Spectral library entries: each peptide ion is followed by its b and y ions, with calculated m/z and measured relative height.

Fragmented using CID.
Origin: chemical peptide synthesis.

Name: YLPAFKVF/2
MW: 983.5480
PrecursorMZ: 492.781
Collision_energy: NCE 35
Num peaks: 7
166.0863 2 y1
277.1547 29 b2
354.7076 100 y6++
410.2418 1 b7++
540.3181 2 y4
708.4079 68 y6
819.4763 3 b7

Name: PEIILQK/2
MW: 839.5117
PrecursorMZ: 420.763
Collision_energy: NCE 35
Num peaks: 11
147.1128 8 y1
227.1026 40 b2
275.1714 4 y2
340.1867 18 b3
388.2554 14 y3
453.2708 11 b4
501.3395 27 y4
566.3548 9 b5
614.4236 100 y5
694.4134 7 b6
743.4662 27 y6

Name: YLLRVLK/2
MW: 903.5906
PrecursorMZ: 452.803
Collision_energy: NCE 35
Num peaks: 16
147.1128 18 y1
258.1868 3 y4++
260.1969 8 y2
277.1547 21 b2
314.7289 5 y5++
323.2078 5 b5++
359.2653 6 y3
371.2709 20 y6++
379.7498 6 b6++
390.2387 5 b3
515.3664 43 y4
546.3398 10 b4
628.4504 100 y5
645.4083 23 b5
741.5345 11 y6
758.4923 90 b6

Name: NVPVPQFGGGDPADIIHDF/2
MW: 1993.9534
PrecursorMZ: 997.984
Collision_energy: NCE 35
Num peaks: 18
410.2398 2 b4
418.1721 2 y3
644.3402 2 y5
759.3672 1 y6
782.4196 1 b7
793.3677 43 y15++
891.4283 100 y17++
915.4445 3 b18++
927.4570 10 y8
940.9625 3 y18++
953.4839 1 b10
1068.5109 4 b11
1156.5270 1 y11
1213.5483 3 y12
1351.6277 1 b14
1360.6168 2 y13
1585.7281 14 y15
1781.8494 2 y17

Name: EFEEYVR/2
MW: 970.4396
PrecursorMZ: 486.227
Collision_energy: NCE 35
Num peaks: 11
175.1190 52 y1
274.1874 67 y2
277.1183 5 b2
348.1716 16 y5++
406.1609 2 b3
421.7058 5 y6++
437.2507 100 y3
535.2035 3 b4
566.2933 44 y4
695.3359 18 y5
797.3352 5 b6

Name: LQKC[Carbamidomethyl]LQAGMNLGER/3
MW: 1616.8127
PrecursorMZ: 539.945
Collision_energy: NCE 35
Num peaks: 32
175.1190 2 y1
242.1499 11 b2
294.6586 3 y5++
304.1616 2 y2
360.1789 4 y6++
361.1830 30 y3
370.2449 2 b3
386.2127 12 b6++
388.6896 2 y7++
421.7313 9 b7++
424.2082 9 y8++
450.2420 6 b8++
474.2671 16 y4
488.2375 8 y9++
515.7623 10 b9++
530.2755 26 b4
572.7837 9 b10++
588.3100 29 y5
624.7948 4 y11++
629.3257 15 b11++
643.3596 10 b5
657.8365 2 b12++
688.8423 100 y12++
719.3505 13 y6
722.3578 4 b13++
752.8716 25 y13++
771.4182 8 b6
776.3719 35 y7
842.4553 3 b7
847.4091 29 y8
899.4767 2 b8
975.4677 2 y9

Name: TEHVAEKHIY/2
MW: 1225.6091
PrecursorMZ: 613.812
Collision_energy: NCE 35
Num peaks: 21
182.0812 3 y1
231.0975 4 b2
269.6346 2 b5++
295.1652 8 y2
345.1845 9 y5++
368.1565 21 b3
430.2372 1 y7++
432.2242 17 y3
467.2249 25 b4
498.7667 100 y8++
523.2749 82 b9++
538.2620 8 b5
560.3191 16 y4
563.2880 6 y9++
667.3046 17 b6
689.3617 5 y5
760.3988 29 y6
795.3995 5 b7
859.4672 14 y7
932.4584 3 b8
996.5261 4 y8